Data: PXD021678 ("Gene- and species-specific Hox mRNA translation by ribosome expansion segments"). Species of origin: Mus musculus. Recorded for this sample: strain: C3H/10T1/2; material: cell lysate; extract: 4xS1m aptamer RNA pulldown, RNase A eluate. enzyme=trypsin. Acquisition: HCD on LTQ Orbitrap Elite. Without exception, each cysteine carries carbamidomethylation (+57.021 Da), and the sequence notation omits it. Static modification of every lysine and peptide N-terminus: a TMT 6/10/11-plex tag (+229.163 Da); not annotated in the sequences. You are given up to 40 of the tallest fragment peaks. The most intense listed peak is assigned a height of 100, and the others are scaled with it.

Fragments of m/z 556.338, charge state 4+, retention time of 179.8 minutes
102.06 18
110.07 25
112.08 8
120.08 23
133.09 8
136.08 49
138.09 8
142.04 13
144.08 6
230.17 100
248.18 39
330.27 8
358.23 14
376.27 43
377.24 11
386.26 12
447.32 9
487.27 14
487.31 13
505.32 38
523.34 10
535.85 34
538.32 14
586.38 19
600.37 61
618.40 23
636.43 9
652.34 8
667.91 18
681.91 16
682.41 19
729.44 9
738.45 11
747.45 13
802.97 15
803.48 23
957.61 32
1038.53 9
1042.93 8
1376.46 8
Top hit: QELIKEYLELEK
Confidence in the match: confident, 99%
Calculated monoisotopic mass: 2221.3178 Da; Share of listed intensity explained: 63%; Cleavages seen: 9 of 11; Protein: Protein HEXIM1 (Hexim1, Q8R409); Measured neutral mass: 2221.323 Da
Fragment annotation: E immonium = 102.06, Y immonium = 136.08, tag ion = 230.17, b1 = 358.23, y1 = 376.27, b2 = 487.27, y2-H2O = 487.31, y2 = 505.32, b5++ = 535.85, b6++ = 600.37, y3 = 618.40, b7++ = 681.91, b7++ 13C = 682.41, y4-H2O = 729.44, b8++ = 738.45, y4 = 747.45, b9++ = 802.97, y9-NH3++ = 803.48